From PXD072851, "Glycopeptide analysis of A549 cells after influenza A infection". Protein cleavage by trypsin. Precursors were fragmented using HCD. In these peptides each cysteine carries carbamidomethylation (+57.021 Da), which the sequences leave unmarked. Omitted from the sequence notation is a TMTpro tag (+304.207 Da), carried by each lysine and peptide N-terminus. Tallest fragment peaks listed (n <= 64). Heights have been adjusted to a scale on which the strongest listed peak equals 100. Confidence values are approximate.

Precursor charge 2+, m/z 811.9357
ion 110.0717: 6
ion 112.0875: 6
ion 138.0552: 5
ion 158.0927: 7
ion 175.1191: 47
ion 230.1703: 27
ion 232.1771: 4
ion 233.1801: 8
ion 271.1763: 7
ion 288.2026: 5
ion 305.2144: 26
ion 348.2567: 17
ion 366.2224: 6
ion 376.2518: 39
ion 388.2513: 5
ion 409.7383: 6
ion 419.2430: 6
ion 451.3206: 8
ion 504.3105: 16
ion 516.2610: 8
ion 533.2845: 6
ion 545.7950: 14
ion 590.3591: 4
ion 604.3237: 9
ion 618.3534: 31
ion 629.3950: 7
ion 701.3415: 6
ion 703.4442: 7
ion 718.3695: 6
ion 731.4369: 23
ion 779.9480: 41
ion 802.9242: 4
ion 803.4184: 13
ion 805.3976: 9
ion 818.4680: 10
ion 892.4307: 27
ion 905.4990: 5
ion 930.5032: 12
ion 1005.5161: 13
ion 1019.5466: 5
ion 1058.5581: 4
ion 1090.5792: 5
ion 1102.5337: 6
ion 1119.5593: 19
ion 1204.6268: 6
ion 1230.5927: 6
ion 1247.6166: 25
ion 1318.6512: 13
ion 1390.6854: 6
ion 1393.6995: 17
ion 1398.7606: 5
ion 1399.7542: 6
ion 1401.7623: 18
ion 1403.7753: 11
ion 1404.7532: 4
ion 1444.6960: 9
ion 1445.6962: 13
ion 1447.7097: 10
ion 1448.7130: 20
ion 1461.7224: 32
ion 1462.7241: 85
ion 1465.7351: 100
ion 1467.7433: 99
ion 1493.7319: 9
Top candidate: AQNISSNANMLR (confident)
Calculated mass: 1621.8531 Da
Share of listed intensity explained: 41%
Backbone bonds with an ion: 11 of 11
Source protein: Cytoskeleton-associated protein 5 (CKAP5, Q14008)
Protein positions: 1442-1453
Taxon: Homo sapiens
Stretches of unproven order: none
Matched peaks: y1 175.12, b1 376.25, b3 618.35, y8 892.43, cleaved tag 305.21, y11 1247.62, b4 731.44, y10 1119.56, a1 348.26, b2 504.31, prec-NH3^2 803.42, y9 1005.52, b5 818.47, y5 604.32, y7 805.40, y4-NH3 516.26, y2-NH3 271.18, a4 703.44, y1-NH3 158.09, b9 1204.63, y6-NH3 701.34, y11-NH3 1230.59, y3 419.24, y4 533.28, y10-NH3 1102.53, y6 718.37, R-NH3 immonium 112.09, b7 1019.55, b8 1090.58, y2 288.20, b6 905.50, prec-H2O^2 802.92, a3 590.36